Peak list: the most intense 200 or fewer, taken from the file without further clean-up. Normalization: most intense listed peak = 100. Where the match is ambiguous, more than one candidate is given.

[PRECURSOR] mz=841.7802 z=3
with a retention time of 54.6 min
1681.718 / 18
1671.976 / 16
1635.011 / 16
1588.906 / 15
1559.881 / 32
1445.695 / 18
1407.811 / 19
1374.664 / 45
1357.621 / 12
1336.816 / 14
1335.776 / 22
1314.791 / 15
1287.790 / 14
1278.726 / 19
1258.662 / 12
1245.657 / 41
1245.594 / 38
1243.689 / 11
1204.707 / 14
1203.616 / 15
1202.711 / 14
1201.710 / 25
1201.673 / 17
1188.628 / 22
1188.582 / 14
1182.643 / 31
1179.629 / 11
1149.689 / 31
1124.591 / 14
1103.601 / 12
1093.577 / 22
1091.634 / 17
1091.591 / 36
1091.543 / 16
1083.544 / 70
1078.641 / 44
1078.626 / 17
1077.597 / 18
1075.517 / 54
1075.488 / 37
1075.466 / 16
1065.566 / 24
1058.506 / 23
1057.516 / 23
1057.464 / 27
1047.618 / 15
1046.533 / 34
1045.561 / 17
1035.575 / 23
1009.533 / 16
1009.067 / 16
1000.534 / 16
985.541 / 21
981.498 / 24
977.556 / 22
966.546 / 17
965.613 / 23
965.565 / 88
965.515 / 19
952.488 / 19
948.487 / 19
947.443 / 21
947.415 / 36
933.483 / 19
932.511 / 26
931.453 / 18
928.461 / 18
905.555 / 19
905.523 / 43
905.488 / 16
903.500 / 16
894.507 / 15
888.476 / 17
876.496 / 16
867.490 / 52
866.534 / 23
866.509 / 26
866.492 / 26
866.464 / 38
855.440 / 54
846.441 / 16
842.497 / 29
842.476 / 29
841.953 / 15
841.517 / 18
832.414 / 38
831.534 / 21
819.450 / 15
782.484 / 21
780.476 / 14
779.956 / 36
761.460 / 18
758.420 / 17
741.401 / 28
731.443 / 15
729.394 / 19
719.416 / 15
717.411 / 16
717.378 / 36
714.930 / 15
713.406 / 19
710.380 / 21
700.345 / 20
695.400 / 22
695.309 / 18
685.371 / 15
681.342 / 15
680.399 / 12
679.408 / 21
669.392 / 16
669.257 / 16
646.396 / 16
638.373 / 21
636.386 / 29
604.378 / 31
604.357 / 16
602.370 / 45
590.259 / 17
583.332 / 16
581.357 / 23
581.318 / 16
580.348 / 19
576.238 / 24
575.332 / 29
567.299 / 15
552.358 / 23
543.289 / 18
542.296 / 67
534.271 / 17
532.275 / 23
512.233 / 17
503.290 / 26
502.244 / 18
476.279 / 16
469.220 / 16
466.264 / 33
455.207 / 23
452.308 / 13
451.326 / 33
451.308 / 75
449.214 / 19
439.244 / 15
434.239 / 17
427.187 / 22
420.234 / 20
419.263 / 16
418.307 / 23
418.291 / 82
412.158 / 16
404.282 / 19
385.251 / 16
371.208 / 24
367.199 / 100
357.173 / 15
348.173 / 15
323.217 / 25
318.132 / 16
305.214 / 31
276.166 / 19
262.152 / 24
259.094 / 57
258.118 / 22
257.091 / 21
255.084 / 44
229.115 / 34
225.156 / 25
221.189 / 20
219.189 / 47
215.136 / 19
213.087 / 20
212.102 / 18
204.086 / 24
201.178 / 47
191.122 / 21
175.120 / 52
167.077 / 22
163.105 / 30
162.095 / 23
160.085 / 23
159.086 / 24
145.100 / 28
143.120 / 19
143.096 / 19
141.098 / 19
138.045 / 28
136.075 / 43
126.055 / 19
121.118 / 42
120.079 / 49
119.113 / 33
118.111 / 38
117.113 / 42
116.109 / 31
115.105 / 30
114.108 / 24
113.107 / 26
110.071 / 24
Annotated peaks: 113.107 = reporter; 114.108 = reporter; 115.105 = reporter; 116.109 = reporter; 117.113 = reporter; 118.111 = reporter; 119.113 = reporter; 121.118 = reporter; 136.075 = Y immonium; 175.120 = y_1; 276.166 = y_2; 305.214 = tag ion; 357.173 = int(IQD); 418.291 = b_1; 503.290 = y_4; 581.357 = b_2; 602.370 = y_5; 638.373 = b_3; 717.378 = y_6; 832.414 = y_7; 866.492 = b_5; 947.443 = y_8; 965.565 = b_6; 1075.488 = y_9; 1078.641 = b_7; 1149.689 = b_8; 1188.582 = y_10; 1245.594 = y_11; 1278.726 = b_9; 1357.621 = y_12-NH3; 1374.664 = y_12; 1445.695 = y_13; 1559.881 = b_12-NH3
Best match: [+304.2054]-IYGLDVLAEGIQDDDVNITR (prob. 99%)
Modifications: an iTRAQ 8-plex tag on the N-terminus
Chemical formula: C103[13C]7H179N28[15N]O38
Share of listed intensity explained: 23%
Bonds covered: 17 of 19
Precursor neutral mass: 2522.319 Da

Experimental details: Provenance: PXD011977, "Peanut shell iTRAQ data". The origin of the sample is Arachis hypogaea. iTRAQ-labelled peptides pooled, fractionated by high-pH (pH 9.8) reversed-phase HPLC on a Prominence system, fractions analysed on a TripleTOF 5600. Conditions of this sample: run type: fraction series; material: shell; extract: high-pH reversed-phase peptide fraction; itraq channels: mixed treatment conditions. Enzymatic digestion was performed using trypsin. Which instrument? TripleTOF 5600.